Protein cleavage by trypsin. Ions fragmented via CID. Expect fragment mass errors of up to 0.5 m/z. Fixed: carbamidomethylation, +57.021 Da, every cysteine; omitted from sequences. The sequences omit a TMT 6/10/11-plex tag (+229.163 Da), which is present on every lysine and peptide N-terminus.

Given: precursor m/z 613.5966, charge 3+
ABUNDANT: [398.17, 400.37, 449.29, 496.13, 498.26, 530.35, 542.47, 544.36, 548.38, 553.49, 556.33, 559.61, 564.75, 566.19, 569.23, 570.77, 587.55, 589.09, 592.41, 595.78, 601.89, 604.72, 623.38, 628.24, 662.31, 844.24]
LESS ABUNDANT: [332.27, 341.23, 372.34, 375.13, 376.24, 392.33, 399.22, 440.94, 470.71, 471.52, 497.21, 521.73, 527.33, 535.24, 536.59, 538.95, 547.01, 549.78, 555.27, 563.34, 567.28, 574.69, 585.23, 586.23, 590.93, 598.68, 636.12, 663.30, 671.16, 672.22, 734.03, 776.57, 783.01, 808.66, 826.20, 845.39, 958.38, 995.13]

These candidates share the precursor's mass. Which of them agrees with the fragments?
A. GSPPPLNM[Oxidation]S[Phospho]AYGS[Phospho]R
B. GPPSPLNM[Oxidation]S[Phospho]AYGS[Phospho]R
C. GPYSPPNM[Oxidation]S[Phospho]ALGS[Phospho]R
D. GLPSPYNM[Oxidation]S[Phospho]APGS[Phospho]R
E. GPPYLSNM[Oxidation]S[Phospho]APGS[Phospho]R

D, sequence GLPSPYNM[Oxidation]S[Phospho]APGS[Phospho]R. b and y ions matched to peaks: 6 for A, 5 for B, 4 for C, 13 for D and 11 for E.

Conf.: 95%
Matched peaks: b8++ = 553.49, y4 = 496.13, b10-H3PO4++ = 623.38, b2 = 400.37, y4-H3PO4 = 398.17, b8-H2O++ = 544.36, y10++ = 628.24, y8-H3PO4++ = 449.29, y8++ = 498.26, b6 = 844.24, y6 = 734.03, y6-H3PO4 = 636.12, y7-H3PO4++ = 392.33, b6 isotope = 845.39, a2 = 372.34, b7 = 958.38, y8 = 995.13, b7-H2O++ = 470.71